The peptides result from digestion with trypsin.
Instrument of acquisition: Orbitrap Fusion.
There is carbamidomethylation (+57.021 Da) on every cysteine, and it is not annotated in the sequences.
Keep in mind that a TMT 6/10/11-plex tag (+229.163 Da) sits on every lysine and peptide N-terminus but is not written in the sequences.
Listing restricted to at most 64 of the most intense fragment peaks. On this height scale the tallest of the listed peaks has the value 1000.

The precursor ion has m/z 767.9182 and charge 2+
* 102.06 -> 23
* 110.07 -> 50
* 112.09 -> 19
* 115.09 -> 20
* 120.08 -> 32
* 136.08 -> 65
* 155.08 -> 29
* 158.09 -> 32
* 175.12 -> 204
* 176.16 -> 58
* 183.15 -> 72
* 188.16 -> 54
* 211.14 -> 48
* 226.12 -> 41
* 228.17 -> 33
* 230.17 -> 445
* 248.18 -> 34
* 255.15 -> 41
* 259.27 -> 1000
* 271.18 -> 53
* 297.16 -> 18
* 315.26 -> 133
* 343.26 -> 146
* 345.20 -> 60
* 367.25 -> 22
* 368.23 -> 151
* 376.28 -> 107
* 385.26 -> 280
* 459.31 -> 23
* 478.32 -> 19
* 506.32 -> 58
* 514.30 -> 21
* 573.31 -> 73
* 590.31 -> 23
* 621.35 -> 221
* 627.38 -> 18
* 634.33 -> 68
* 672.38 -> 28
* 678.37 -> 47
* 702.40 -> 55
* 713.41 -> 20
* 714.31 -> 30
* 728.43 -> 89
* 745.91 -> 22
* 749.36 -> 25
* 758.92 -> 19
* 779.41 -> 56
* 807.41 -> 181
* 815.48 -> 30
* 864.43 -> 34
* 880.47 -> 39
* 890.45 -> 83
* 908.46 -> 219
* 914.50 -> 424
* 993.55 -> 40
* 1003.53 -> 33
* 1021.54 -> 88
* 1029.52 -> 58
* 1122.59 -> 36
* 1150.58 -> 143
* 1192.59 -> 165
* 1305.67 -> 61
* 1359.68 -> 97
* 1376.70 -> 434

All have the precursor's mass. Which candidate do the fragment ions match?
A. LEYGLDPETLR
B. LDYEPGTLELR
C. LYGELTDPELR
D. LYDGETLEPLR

D = LYDGETLEPLR.

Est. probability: 0.99
Annotated peaks: y1 175.12 | y3 385.26 | y4 514.30 | y5 627.38 | y6 728.43 | y8 914.50 | y9 1029.52 | y10 1192.59 | b1 343.26 | b2 506.32 | b3 621.35 | b4 678.37 | b5 807.41 | b6 908.46 | b7 1021.54 | b8 1150.58 | y1-NH3 158.09 | y2-NH3 271.18 | y3-H2O 367.25 | y3-NH3 368.23 | b6-H2O 890.45 | b7-H2O 1003.53 | a1 315.26 | a2 478.32 | a5 779.41 | a6 880.47 | a7 993.55 | a8 1122.59 | prec-H2O²⁺ 758.92 | PL-CO internal 183.15 | PL internal 211.14 | imm E 102.06 | imm R-NH3 112.09 | imm Y 136.08 | tag ion 230.17